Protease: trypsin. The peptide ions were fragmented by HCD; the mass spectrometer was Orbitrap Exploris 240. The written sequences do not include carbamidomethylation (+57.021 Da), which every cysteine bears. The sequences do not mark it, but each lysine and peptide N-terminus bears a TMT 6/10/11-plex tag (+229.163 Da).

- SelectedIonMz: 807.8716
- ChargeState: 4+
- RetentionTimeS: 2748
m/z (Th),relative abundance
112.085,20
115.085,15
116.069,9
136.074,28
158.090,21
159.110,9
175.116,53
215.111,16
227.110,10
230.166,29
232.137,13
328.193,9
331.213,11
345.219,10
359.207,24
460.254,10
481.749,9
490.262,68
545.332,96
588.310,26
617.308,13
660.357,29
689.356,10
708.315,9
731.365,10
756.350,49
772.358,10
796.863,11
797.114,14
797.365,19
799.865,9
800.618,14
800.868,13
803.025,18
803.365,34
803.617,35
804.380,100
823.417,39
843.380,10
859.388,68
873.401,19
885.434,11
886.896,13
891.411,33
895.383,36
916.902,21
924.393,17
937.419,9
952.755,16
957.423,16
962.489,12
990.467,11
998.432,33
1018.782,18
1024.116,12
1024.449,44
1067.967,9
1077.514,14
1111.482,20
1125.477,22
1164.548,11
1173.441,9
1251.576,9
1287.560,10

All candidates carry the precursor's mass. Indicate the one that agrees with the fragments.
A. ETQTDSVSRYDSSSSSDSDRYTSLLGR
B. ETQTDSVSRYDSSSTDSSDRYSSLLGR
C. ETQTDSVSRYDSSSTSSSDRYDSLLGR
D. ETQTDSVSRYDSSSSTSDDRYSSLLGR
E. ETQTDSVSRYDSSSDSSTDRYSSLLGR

The answer is C. b and y ions with a match: 23 for A, 24 for B, 30 for C, 24 for D and 23 for E.

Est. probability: 99%
Peak labels: 112.085 is Imm-R-NH3, 136.074 is Imm-Y, 158.090 is y1-NH3, 175.116 is y1, 215.111 is y2-NH3, 230.166 is intact tag, 232.137 is y2, 328.193 is y3-NH3, 331.213 is a1, 345.219 is y3, 359.207 is b1, 460.254 is b2, 481.749 is y8-NH3 2+, 490.262 is y8 2+, 545.332 is y5, 588.310 is b3, 617.308 is b9 2+, 660.357 is y6, 689.356 is b4, 756.350 is b11 2+, 772.358 is y14 2+, 799.865 is b12 2+, 803.365 is p-H2O 4+, 803.617 is p-NH3 4+, 804.380 is b5, 823.417 is y7, 843.380 is b13 2+, 859.388 is y16 2+, 873.401 is b6-H2O, 886.896 is b14 2+, 891.411 is b6, 895.383 is b22 3+, 916.902 is y17 2+, 924.393 is b23 3+, 937.419 is b15 2+, 957.423 is y26 3+, 962.489 is y8-NH3, 998.432 is y18 2+, 1018.782 is b26 3+, 1024.449 is b17 2+, 1067.967 is b18 2+, 1077.514 is b8, 1111.482 is y20-NH3 2+, 1125.477 is b19 2+, 1164.548 is y10-NH3, 1251.576 is y11-NH3